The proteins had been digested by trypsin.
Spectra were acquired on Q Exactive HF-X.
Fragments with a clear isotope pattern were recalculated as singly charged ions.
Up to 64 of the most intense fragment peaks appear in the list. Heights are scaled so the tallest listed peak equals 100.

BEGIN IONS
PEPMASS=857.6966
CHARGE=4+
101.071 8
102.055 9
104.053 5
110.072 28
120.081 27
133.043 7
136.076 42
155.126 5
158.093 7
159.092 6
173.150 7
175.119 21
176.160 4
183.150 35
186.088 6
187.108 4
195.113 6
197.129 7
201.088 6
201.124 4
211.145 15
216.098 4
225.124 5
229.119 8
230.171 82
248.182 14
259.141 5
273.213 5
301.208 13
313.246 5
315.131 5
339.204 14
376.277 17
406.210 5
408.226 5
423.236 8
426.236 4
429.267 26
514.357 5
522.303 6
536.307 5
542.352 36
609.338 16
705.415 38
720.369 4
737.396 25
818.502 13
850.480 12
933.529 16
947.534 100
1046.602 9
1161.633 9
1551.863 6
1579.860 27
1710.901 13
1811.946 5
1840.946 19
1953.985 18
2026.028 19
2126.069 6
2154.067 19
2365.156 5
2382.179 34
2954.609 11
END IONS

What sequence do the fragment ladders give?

Precursor at m/z 857.6966 and 4+, hence neutral mass 3426.757 Da.

The y-ion series, read from the C-terminus, with a start of 19.018 (water plus a proton):
y1 175.119: +156.101 = R
y3 423.236: +248.117 = possibly F + T
y4 522.303: +99.067 = V
y5 609.338: +87.035 = S
y6 737.396: +128.058 = Q
y7 850.480: +113.084 = L/I
y8 947.534: +97.054 = P
y9 1046.602: +99.068 = V
y10 1161.633: +115.031 = D
What is left from the last y ion to MH+: 2266.13 = residues not identified by this step

b series, N-terminal residue first, counted from a proton (1.007):
b1 301.208: +300.201 = A with the terminal +229.16
b2 429.267: +128.059 = Q
b3 542.352: +113.085 = L/I
b4 705.415: +163.063 = Y
b5 818.502: +113.087 = L/I
b6 933.529: +115.027 = D
b(n) 1579.860: +646.331 = residues not identified by this step
b(n) 1710.901: +131.041 = M
b(n) 1953.985: +243.084 = possibly D + Q, or E + N, or G + W
b(n) 2154.067: +200.082 = possibly A + E
b(n) 2382.179: +228.112 = possibly D + L/I, or E + V, or M + P

Between the cleavages of b 2154.067 and y 1161.633, by the precursor mass: 113.07 = L/I

The steps fix (+229.16)-AQLYLD{646.331}M{243.084}{200.082}LDVPLQSV{248.117}R, where a mass stands for residues that they leave open. Read L as L or I.

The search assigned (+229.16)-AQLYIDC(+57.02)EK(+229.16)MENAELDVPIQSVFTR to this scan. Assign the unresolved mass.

646.331 = C(+57.02)EK(+229.16) (calculated 646.331)
243.084 = EN (calculated 243.086)
200.082 = AE (calculated 200.080)
248.117 = FT (calculated 248.116)
Total: 3426.757 Da calculated, 3426.757 Da from the precursor.

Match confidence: 0.99
Fragment matches: Q immonium (101.071), E immonium (102.055), M immonium (104.053), F immonium (120.081), C(cam) immonium (133.043), Y immonium (136.076), y1-NH3 (158.093), y1 (175.119), PI-CO internal (183.150), NA internal (186.088), SV internal (187.108), VP internal (197.129), AE internal (201.088), ID-CO internal (201.124), PI internal (211.145), QS internal (216.098), ID internal (229.119), tag ion (230.171), y2-NH3 (259.141), a1 (273.213), b1 (301.208), ENA internal (315.131), PIQ internal (339.204), y3-NH3 (406.210), y3 (423.236), PIQS internal (426.236), b2 (429.267), a3 (514.357), y4 (522.303), b3 (542.352), y5 (609.338), b4 (705.415), y6-NH3 (720.369), y6 (737.396), b5 (818.502), y7 (850.480), b6 (933.529), y8 (947.534), y9 (1046.602), y10 (1161.633), a9 (1551.863), b9 (1579.860), b10 (1710.901), b12 (1953.985), a14 (2126.069), b14 (2154.067), b16-NH3 (2365.156), b16 (2382.179)